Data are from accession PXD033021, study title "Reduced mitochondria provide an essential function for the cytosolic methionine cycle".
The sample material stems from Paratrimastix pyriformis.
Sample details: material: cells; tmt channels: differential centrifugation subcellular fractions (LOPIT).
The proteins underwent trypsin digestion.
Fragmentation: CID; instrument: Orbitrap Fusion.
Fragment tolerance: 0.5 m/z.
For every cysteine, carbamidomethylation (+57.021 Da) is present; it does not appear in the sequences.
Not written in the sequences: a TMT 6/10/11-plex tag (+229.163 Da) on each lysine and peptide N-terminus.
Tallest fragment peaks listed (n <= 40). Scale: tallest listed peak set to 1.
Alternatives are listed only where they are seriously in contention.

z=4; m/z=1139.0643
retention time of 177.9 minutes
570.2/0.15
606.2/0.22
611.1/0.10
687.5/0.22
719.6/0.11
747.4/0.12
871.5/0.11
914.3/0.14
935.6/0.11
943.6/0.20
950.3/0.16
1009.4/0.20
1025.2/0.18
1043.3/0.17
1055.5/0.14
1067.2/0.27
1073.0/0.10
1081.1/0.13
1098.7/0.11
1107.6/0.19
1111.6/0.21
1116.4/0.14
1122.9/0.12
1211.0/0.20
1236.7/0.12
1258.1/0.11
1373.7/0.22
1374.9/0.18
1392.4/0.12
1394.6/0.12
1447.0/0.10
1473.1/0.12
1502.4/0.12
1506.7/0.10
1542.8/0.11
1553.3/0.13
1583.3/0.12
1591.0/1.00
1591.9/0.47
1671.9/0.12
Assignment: VAFTAYGSLAYPN[Deamidated]GEPASDVVMALYQGSSLQDEVATDEK (confidence 0.35) or VAFTAYGSLAYPNGEPASDVVMALYQGSSLQ[Deamidated]DEVATDEK (confidence 0.10) or VAFTAYGSLAYPNGEPASDVVMALYQ[Deamidated]GSSLQDEVATDEK (confidence 0.05)
Measured neutral mass: 4552.228 Da
Identified fragments for the leading candidate:
mz,ion
719.6,b5
950.3,y15 2+
1107.6,y18 2+
1111.6,a9
1373.7,b11
1502.4,b27 2+
1591.0,y28 2+